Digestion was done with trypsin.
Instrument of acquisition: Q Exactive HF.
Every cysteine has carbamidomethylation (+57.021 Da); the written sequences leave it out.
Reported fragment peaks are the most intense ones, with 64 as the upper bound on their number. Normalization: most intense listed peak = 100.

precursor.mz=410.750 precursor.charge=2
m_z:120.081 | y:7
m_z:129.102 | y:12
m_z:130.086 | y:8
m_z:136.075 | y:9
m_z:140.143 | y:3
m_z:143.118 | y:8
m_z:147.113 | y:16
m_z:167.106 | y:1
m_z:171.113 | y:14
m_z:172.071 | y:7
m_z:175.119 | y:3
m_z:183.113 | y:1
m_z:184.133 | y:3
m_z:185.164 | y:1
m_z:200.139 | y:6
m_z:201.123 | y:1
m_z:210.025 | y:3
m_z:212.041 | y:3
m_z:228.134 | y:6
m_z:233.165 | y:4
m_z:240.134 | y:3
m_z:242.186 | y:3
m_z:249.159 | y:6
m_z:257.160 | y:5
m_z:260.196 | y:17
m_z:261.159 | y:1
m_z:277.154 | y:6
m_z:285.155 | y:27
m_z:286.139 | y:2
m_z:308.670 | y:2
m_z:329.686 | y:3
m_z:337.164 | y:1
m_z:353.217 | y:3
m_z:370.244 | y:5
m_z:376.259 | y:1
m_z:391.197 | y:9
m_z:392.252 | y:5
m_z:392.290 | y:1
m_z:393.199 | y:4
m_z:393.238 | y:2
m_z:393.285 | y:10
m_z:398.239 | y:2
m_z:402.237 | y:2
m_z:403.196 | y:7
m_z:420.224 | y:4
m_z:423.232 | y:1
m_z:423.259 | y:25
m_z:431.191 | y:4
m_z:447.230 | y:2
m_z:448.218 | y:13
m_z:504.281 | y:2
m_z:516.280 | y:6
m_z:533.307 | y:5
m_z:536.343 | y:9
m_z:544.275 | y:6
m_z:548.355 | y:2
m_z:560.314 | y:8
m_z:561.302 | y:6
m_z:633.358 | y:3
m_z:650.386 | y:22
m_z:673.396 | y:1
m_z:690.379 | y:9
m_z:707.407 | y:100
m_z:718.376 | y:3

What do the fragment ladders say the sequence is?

The neutral mass is 819.485 Da for the 2+ precursor at m/z 410.750.

y series (read from the C-terminus; start 19.018, water plus a proton):
y1 147.113: +128.095 = K
y2 260.196: +113.083 = L/I
y3 423.259: +163.063 = Y
y4 536.343: +113.084 = L/I
y5 650.386: +114.043 = N
y6 707.407: +57.021 = G
Step from the last y ion to MH+: 113.09 = L/I

Beginning at a proton (1.007), read the b ions from the N-terminus:
b2 171.113: +170.106 = a gap that could be A + V, or G + L/I
b3 285.155: +114.042 = N
b4 398.239: +113.084 = L/I
b5 561.302: +163.063 = Y
From the end of the b ladder to the whole peptide (MH+, less water): 241.18 = a gap that could be K + L/I

The sequence assigned to this spectrum is LGNIYLK, and its computed mass is 819.485 Da. The steps do not tell L from I, so the letters chosen there are not shown by the ladders.

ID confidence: high
Ion assignments: 147.113 y1+, 260.196 y2+, 423.259 y3+, 536.343 y4+, 650.386 y5+, 707.407 y6+, 171.113 b2+, 285.155 b3+, 398.239 b4+, 561.302 b5+, 129.102 y1-H2O+, 130.086 y1-NH3+, 242.186 y2-H2O+, 633.358 y5-NH3+, 690.379 y6-NH3+, 544.275 b5-NH3+, 143.118 a2+, 257.160 a3+, 370.244 a4+, 533.307 a5+, 402.237 prec-NH3++, 172.071 GN internal, 200.139 NI-CO internal, 228.134 NI internal, 249.159 IY-CO internal, 277.154 IY internal, 391.197 NIY internal, 448.218 GNIY internal, 504.281 NIYL internal, 136.075 imm(Y)